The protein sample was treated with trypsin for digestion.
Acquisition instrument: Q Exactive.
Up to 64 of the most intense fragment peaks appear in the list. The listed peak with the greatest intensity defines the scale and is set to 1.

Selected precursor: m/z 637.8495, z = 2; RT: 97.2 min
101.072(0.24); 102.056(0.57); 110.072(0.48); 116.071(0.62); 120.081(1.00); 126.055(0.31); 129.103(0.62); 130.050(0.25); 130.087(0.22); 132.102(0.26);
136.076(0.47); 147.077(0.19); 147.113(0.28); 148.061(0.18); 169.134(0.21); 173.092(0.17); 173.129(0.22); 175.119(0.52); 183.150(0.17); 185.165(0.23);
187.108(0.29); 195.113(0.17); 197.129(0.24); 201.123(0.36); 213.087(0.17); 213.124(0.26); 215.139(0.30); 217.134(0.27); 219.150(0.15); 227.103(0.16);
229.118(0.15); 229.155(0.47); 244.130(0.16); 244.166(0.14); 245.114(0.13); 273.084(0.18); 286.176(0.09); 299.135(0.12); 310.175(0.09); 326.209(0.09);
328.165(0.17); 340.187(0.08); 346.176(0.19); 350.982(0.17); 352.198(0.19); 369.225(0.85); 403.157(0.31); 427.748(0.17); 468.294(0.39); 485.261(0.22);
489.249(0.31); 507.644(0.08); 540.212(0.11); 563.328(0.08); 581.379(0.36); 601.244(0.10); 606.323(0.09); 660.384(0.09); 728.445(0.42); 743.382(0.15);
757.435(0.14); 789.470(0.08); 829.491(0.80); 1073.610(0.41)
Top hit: SNPFTFLVPPR
Confidence: 99%
Not ruled out: none close
PTMs: none
Chemical formula: C61H91N15O15
Monoisotopic mass: 1273.6819 Da
Precursor mass error: +2.0 ppm
Bonds covered: 8 of 10
Precursor neutral mass: 1273.684 Da
Ion assignments: 120.081 (immonium F); 175.119 (y1); 299.135 (b3); 328.165 (int. PFT-H2O); 346.176 (int. PFT); 352.198 (y3-NH3); 369.225 (y3); 468.294 (y4); 581.379 (y5); 728.445 (y6); 829.491 (y7); 1073.610 (y9)